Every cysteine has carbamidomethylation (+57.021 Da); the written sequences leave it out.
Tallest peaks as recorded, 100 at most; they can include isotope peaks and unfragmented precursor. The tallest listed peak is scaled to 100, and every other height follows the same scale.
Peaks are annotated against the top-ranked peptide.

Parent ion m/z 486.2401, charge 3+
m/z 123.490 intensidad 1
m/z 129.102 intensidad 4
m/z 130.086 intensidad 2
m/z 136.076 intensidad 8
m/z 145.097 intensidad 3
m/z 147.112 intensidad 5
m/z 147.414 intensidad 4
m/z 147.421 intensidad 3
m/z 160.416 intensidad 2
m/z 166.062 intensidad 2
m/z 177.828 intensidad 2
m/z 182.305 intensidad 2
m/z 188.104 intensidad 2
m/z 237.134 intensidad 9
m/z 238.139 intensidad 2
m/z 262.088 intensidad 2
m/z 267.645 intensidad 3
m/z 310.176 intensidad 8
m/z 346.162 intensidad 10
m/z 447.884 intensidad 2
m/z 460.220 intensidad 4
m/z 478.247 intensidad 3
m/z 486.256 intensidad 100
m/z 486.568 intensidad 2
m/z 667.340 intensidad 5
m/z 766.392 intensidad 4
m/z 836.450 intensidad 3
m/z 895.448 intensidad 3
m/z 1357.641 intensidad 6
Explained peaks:
* 147.112 = y_1 +K
* 310.176 = y_2 +Y
* 667.340 = y_5 +EVE
* 766.392 = y_6 +V
* 895.448 = y_7 +E
* 1357.641 = y_11
* 237.134 = b_2 +VH
* 346.162 = b_6++
* 460.220 = b_8++ +VE
* 129.102 = y_1-H2O
* 130.086 = y_1-NH3
* 136.076 = immonium Y
* 238.139 = b_2 M+1
Candidate: VHSTHEVEVEYK (confidence 0.99)
Modifications: none; Calculated monoisotopic mass: 1455.6994 Da; Precursor error: -0.6 ppm; Bond coverage: 8 of 11; Protein match: Nodal modulator 3 (LOC113501382, A0A7E5WC73); Residues: 579-590; Order taken from the database: S3-H5, V9-E10

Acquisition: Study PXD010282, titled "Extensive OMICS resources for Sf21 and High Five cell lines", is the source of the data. The study covers Spodoptera frugiperda and Trichoplusia ni. The digest was prepared with trypsin. Note that fragments of known charge are reported as if singly charged.